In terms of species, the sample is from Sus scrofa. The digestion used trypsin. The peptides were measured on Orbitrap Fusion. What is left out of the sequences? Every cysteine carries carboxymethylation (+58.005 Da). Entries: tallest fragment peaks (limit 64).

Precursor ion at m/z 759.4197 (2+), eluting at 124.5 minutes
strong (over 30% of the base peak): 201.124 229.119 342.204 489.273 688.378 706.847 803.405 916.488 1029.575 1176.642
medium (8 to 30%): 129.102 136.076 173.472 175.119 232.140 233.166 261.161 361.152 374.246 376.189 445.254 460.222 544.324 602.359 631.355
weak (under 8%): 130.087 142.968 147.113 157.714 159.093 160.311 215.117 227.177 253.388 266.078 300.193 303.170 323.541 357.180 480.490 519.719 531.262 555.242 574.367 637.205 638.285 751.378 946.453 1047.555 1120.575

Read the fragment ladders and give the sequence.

The precursor, m/z 759.4197 with charge state 2+, has neutral mass 1516.825 Da.

The y ions, taken from the C-terminus, build up from water plus a proton (19.018):
y1 175.119: +156.101 = R
y2 232.140: +57.021 = G
y4 445.254: +213.114 = a mass that would fit G + R, or N + V
y5 544.324: +99.070 = V
y6 631.355: +87.031 = S
y7 688.378: +57.023 = G
y8 803.405: +115.027 = D
y9 916.488: +113.083 = L/I
y10 1029.575: +113.087 = L/I
y11 1176.642: +147.067 = F
MH+ - last y ion: 341.19 = residues not identified by this step

Series: b; read from: N-terminus; start: a proton (1.007):
b2 229.119: +228.112 = a mass that would fit D + L/I, or E + V, or M + P
b3 342.204: +113.085 = L/I
b4 489.273: +147.069 = F
b5 602.359: +113.086 = L/I

That gives [228.112]LFLLDGSV[213.114]GR; these steps do not settle the rest. Read L as L or I.

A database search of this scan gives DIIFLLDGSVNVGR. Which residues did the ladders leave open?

DI accounts for the 228.112 gap (calc. 228.111).
NV accounts for the 213.114 gap (calc. 213.111).
The whole peptide comes to 1516.825 Da, against 1516.825 measured.

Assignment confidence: near certain, 99%
Peak identities: 803.405 y8; 916.488 y9; 688.378 y7; 342.204 b3; 1029.575 y10; 1176.642 y11; 201.124 a2; 489.273 b4; 229.119 b2; 261.161 internal IF; 602.359 b5; 233.166 internal IF-CO; 232.140 y2; 374.246 internal IIF; 175.119 y1; 445.254 y4; 631.355 y6; 544.324 y5; 574.367 a5; 215.117 y2-NH3; 227.177 internal II